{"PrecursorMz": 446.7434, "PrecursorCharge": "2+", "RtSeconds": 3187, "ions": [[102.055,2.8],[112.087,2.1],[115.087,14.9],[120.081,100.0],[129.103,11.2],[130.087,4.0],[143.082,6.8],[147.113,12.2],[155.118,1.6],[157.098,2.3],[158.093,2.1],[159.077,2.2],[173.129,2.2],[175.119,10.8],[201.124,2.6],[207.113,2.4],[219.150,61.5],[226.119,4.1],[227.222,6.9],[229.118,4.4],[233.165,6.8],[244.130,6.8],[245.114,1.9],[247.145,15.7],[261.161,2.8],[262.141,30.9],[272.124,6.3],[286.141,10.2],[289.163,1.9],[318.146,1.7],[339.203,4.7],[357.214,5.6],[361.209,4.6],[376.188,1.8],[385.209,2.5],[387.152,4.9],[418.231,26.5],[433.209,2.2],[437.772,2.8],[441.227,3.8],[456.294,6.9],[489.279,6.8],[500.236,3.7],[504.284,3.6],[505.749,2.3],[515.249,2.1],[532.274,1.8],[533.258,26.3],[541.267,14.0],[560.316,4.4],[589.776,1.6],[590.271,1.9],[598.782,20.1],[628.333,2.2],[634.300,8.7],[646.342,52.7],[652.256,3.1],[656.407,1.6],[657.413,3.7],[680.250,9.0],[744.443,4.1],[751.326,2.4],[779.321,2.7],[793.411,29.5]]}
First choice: VFLDGVDK 0.99
PTMs: none | Formula: C41H65N9O13 | Calculated monoisotopic mass: 891.4702 Da | Precursor mass error: +2.3 ppm | Bonds covered: 7 of 7 | Species: Danio rerio | Residues whose order the peaks leave open: none
Fragment ions:
- 147.113: y1
- 262.141: y2
- 361.209: y3
- 418.231: y4
- 533.258: y5
- 646.342: y6
- 793.411: y7
- 247.145: b2
- 532.274: b5
- 129.103: y1-H2O
- 130.087: y1-NH3
- 244.130: y2-H2O
- 245.114: y2-NH3
- 515.249: y5-H2O
- 628.333: y6-H2O
- 219.150: a2
- 504.284: a5
- 157.098: internal GV
- 201.124: internal LD-CO
- 229.118: internal LD
- 233.165: internal FL-CO
- 261.161: internal FL
- 272.124: internal DGV
- 286.141: internal LDG
- 376.188: internal FLD
- 385.209: internal LDGV
- 387.152: internal DGVD
- 433.209: internal FLDG
- 120.081: imm(F)

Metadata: Sample source (organism): Danio rerio. Protease used: trypsin. The technique used to fragment the peptides was HCD.